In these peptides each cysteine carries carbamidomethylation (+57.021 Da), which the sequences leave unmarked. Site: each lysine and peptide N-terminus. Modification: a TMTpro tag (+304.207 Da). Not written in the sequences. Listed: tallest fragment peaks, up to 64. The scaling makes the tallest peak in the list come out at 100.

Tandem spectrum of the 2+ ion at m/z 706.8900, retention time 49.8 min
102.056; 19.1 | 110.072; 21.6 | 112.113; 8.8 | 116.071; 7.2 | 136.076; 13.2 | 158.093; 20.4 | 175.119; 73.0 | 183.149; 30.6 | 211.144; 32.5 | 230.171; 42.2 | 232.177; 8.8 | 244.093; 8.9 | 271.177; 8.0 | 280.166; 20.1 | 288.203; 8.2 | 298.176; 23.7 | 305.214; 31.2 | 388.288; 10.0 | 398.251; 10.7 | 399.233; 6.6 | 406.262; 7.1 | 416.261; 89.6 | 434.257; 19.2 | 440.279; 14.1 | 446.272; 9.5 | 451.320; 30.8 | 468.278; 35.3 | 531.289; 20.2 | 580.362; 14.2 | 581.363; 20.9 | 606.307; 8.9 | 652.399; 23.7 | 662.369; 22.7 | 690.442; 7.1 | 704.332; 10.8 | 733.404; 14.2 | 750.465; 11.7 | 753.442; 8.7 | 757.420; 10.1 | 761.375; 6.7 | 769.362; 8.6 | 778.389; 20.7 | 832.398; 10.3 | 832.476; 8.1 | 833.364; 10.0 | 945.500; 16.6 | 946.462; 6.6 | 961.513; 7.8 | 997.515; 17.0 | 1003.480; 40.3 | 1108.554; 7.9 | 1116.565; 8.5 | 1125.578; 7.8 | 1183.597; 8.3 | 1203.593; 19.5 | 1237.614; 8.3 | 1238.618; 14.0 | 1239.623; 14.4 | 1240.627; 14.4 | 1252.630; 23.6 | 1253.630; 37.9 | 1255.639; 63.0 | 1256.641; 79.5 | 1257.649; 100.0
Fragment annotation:
  175.119 y1
  288.203 y2
  416.261 y3
  531.289 y4
  761.375 y6
  945.500 y8
  468.278 b1
  581.363 b2
  652.399 b3
  753.442 b4
  997.515 b6
  1125.578 b7
  158.093 y1-NH3
  271.177 y2-NH3
  398.251 y3-H2O
  399.233 y3-NH3
  1108.554 b7-NH3
  440.279 a1
  102.056 imm E
  136.076 imm Y
  305.214 intact tag
Potential peptides:
1) YLATEDQIR | 0.99
Modifications: only the fixed ones
Elemental formula: C56[13C]7H102N14[15N]2O20
Calculated monoisotopic mass: 1411.7632 Da
Bond coverage: 8 of 8
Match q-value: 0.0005

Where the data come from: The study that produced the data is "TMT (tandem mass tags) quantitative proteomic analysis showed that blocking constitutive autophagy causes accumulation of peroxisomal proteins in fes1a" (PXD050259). Source organism: Arabidopsis thaliana. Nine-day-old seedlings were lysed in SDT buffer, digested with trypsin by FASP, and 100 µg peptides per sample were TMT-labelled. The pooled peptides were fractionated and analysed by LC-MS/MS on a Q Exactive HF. Conditions of this sample: material: seedlings; medium: MS solid medium. For digestion, trypsin was used. Measured on Q Exactive HF (HCD).